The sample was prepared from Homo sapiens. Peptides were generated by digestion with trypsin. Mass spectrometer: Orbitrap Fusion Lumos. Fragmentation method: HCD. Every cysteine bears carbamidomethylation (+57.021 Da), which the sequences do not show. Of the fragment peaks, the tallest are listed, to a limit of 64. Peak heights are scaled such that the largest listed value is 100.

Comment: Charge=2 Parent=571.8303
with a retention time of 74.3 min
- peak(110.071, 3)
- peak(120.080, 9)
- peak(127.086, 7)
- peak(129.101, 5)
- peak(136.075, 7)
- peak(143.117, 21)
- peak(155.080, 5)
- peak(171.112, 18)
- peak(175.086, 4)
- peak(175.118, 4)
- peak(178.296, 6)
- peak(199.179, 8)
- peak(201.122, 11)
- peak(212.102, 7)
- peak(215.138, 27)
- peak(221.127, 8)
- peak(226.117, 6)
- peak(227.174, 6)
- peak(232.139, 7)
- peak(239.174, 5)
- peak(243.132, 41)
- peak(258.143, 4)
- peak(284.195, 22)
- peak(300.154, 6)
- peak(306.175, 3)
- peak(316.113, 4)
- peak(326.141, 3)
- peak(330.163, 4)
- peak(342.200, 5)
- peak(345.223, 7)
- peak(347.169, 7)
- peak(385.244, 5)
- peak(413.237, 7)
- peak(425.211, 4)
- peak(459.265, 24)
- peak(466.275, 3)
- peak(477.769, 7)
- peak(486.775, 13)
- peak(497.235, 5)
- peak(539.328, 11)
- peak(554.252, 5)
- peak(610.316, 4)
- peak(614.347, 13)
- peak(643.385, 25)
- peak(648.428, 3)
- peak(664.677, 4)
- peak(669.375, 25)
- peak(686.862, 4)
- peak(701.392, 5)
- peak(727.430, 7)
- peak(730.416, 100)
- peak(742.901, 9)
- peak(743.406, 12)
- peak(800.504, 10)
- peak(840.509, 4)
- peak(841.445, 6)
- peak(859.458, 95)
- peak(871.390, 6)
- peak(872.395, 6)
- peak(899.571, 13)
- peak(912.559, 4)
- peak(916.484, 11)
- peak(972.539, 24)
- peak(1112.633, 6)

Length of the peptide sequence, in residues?
Its length is 11 residues.

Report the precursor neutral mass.
1141.646 Da, the result of (m/z minus 1.00728) times 2.

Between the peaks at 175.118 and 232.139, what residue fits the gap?
The residue mass of glycine (G) is 57.021, which matches the gap of 57.021.

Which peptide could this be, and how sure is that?
GLIESALNLGR
Estimated probability: 0.99

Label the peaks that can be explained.
y1 (175.118) | y2 (232.139) | y3 (345.223) | y4 (459.265) | y6 (643.385) | y7 (730.416) | y8 (859.458) | y9 (972.539) | y9++ (486.775) | b2 (171.112) | b3 (284.195) | b4 (413.237) | y8-H2O (841.445) | y9-H2O++ (477.769) | a2 (143.117) | a4 (385.244) | int(LI-CO) (199.179) | int(IE-CO) (215.138) | int(LI) (227.174) | int(IE) (243.132) | int(IES) (330.163)

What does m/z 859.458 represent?
m/z 859.458 is identified as y8, representing the last 8 residues (ESALNLGR), charge 1+.